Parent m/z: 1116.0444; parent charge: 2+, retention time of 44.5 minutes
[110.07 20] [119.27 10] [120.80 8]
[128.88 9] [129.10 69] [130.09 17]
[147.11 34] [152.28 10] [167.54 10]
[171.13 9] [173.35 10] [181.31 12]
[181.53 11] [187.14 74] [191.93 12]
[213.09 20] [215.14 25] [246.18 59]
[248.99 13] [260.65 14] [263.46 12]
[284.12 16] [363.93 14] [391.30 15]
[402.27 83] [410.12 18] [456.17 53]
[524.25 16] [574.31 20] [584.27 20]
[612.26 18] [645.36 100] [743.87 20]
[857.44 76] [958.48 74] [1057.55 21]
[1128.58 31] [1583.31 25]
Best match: TLEDNSEKWAVTPDAGDGVVK - 99%
Modified residues: none
Chemical formula: C96H151N25O36
Precursor error: -0.5 ppm
Intensity explained: 72%
Cleavages seen: 10 of 20
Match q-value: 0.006
Source protein: DNA repair protein RAD52 homolog (RAD52, P43351)
Protein positions: 324-344
Observed mass: 2230.074 Da
Ions assigned: 129.10 (y(1)-H2O), 130.09 (y(1)-NH3), 147.11 (y(1)), 187.14 (a(2)), 213.09 (internal PD), 215.14 (b(2)), 246.18 (y(2)), 284.12 (internal PDA), 402.27 (y(4)), 456.17 (internal PDAGD), 574.31 (y(6)), 645.36 (y(7)), 857.44 (y(9)), 958.48 (y(10)), 1057.55 (y(11)), 1128.58 (y(12))

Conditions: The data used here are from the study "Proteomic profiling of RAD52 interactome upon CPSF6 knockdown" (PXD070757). The biological material was derived from Homo sapiens. Conditions of this sample: strain: HEK293T; material: cells; treatment: RAD52-FLAG bait; extract: anti-FLAG immunoprecipitation. The digestion used trypsin. The instrument was Q Exactive, and the fragmentation method was HCD.